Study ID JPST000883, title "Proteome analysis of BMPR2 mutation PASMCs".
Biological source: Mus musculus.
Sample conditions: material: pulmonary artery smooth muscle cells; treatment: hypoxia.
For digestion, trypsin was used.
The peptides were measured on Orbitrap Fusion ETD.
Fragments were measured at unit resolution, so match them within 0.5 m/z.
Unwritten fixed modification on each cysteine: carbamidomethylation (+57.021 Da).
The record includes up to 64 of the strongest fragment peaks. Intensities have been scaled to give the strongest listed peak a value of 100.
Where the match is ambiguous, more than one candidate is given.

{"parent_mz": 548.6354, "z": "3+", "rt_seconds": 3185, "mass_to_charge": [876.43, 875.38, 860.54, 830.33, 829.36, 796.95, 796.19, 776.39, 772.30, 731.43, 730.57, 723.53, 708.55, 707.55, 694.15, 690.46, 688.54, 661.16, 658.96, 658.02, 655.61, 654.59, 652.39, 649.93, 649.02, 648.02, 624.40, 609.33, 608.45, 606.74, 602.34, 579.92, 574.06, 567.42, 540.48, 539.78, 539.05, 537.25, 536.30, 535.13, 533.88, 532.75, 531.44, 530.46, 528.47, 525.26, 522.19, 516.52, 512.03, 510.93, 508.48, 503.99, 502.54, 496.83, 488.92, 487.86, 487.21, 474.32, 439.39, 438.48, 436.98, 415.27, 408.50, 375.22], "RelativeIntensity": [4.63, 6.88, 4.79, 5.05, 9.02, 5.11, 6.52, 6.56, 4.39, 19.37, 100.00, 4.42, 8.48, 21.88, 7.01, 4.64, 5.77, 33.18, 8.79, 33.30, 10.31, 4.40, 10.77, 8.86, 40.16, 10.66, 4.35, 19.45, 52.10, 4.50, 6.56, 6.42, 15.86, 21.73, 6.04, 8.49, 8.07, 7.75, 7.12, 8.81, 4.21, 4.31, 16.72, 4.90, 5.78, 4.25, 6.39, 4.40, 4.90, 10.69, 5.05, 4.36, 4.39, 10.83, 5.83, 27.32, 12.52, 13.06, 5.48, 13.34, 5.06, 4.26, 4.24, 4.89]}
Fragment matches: y3-NH3 474.32; y8-H2O++ 487.86; y8++ 496.83; b5 537.25; y5 649.02; y5 13C 649.93; b6 652.39; b12++ 655.61
Likeliest peptide: KVVIPDIETSARCR
Match probability: 0.95
Competing matches: none close
Modified residues: only the fixed ones
Precursor mass error: +1.2 ppm
Intensity explained: 17%
Bonds covered: 4 of 13
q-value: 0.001
Source protein: Uncharacterized protein (Ccdc192, Q9DAG0)
Protein positions: 26-39
Precursor neutral mass: 1642.884 Da